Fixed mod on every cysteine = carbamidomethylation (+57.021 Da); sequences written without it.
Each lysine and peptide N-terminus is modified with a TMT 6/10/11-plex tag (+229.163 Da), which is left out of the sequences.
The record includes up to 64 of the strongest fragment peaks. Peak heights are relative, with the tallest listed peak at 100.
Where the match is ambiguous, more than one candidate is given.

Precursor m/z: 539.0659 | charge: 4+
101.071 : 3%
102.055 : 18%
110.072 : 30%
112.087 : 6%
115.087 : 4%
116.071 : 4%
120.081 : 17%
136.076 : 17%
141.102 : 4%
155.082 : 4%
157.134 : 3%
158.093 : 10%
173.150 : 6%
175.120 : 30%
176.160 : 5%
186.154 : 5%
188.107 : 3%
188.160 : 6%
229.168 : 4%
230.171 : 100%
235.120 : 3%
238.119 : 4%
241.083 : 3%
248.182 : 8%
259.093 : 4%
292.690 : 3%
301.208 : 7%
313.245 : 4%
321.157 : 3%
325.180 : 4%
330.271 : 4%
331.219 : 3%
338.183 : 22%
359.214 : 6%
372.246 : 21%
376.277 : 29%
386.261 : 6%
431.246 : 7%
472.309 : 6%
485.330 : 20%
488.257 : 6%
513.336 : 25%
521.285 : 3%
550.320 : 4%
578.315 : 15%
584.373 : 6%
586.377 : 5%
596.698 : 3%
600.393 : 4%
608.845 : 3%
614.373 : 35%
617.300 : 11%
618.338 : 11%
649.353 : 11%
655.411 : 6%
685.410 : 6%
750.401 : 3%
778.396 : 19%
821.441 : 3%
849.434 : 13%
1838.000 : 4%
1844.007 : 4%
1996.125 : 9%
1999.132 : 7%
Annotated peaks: 175.120 (y1 +R), 338.183 (y2 +Y), 359.214 (b1 +E), 488.257 (b2 +E), 617.300 (b3 +E), 608.845 (b6^2+ +LKE), 158.093 (y1-NH3), 321.157 (y2-NH3), 331.219 (a1), 102.055 (imm(E)), 112.087 (imm(R-NH3)), 136.076 (imm(Y)), 230.171 (tag ion)
Call: EEELKELKEYR - near certain, 99%
Mods: only the fixed ones | Molecular formula: C88[13C]12H164N19[15N]3O29 | Theoretical neutral mass: 2152.2348 Da | Intensity explained: 35% | Bond coverage: 6 of 10

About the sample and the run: Origin (species): Homo sapiens. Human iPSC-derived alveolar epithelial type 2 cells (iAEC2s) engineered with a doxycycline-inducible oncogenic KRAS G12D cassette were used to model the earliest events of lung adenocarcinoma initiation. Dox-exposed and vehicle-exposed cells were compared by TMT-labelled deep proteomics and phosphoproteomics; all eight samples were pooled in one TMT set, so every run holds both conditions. Recorded for this sample: strain: iPSC line with NKX2-1 GFP and SFTPC tdTomato reporters; material: iPSC-derived alveolar epithelial type 2 cells; genotype: doxycycline-inducible KRAS G12D in AAVS1; extract: whole proteome; tmt mix: doxycycline vs vehicle. Digested with trypsin. MS instrument: Q Exactive HF-X. These are deconvoluted peaks, so an ion of higher charge, the precursor included, can appear at its 1+ m/z.